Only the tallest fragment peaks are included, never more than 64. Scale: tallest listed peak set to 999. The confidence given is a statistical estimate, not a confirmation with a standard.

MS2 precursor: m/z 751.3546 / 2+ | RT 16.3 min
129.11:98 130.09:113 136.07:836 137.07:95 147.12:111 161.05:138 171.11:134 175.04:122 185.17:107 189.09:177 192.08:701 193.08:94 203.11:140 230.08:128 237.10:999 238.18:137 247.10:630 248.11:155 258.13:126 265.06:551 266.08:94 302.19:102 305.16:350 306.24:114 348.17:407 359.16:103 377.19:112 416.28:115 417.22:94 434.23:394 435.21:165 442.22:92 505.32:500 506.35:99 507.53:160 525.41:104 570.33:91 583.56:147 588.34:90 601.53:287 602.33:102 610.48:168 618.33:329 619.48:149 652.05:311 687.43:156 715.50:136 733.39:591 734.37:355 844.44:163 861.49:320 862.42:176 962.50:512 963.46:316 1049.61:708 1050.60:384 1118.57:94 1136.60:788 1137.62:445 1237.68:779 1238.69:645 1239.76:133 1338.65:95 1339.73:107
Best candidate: YTTSSTQDLAEGTK - confident, 99%
Mods: none
Calculated mass: 1500.6944 Da
Precursor mass error: +0.2 ppm
Intensity explained: 67%
Bond coverage: 12 of 13
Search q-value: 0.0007
Organism: Ruminiclostridium cellulolyticum
Measured neutral mass: 1500.695 Da
Specificity: one end was not made by the enzyme
Residues whose order the peaks leave open: G12-T13
Peak labels: y1 +K 147.12 | y3 +GT 305.16 | y4 +E 434.23 | y5 +A 505.32 | y6 +L 618.33 | y7 +D 733.39 | y8 +Q 861.49 | y9 +T 962.50 | y10 +S 1049.61 | y10²⁺ 525.41 | y11 +S 1136.60 | y12 +T 1237.68 | y13 +T 1338.65 | b2 +YT 265.06 | y1-H2O 129.11 | y1-NH3 130.09 | y2-H2O 230.08 | y4-H2O 416.28 | y8-NH3 844.44 | y11-H2O 1118.57 | y12-H2O²⁺ 610.48 | b2-H2O 247.10 | b3-H2O 348.17 | a2 237.10 | y5 isotope 506.35 | y7 isotope 734.37 | y8 isotope 862.42 | y9 isotope 963.46 | y10 isotope 1050.60 | y11 isotope 1137.62 | y12 isotope 1238.69

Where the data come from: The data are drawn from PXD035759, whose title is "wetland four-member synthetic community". The digestion used trypsin. The measurements used LTQ Orbitrap Elite as the mass spectrometer and HCD for fragmentation. Fragment tolerance: 0.5 m/z.